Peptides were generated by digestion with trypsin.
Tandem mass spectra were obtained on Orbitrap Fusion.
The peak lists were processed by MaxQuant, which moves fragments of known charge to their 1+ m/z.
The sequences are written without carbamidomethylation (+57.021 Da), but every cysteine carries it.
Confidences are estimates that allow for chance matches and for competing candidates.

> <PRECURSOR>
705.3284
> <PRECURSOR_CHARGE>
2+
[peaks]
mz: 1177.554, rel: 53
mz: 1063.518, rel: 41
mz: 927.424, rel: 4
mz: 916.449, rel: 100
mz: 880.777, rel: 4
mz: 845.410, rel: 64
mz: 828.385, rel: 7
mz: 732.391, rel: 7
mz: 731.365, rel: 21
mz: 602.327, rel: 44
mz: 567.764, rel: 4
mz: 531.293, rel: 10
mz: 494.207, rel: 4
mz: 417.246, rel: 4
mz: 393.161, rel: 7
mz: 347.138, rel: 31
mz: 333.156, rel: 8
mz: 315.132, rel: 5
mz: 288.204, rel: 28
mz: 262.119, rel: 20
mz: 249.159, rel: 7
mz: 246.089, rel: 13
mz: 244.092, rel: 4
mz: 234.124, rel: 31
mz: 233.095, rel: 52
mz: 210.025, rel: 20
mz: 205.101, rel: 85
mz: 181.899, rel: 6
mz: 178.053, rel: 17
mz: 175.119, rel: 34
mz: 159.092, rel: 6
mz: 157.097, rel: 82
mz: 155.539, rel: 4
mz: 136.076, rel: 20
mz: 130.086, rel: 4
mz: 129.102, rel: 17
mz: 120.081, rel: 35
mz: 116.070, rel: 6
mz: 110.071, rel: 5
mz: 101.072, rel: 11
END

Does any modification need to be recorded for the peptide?
No modification to report.

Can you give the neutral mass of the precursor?
The neutral mass is 1408.642 Da, from (m/z − 1.00728) × 2.

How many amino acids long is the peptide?
It contains 12 residues.

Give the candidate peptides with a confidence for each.
TMNFANEANEIR
Confidence: 99%

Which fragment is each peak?
  916.45 y8
  205.10 a2
  845.41 y7
  1177.55 y10
  233.10 b2
  602.33 y5
  1063.52 y9
  120.08 F immonium
  175.12 y1
  347.14 b3
  234.12 internal NF-CO
  288.20 y2
  731.37 y6
  262.12 internal NF
  246.09 internal MN
  531.29 y4
  333.16 internal NFA
  393.16 internal MNF
  828.39 y7-NH3
  315.13 internal ANE
  494.21 b4
  417.25 y3
  244.09 internal NE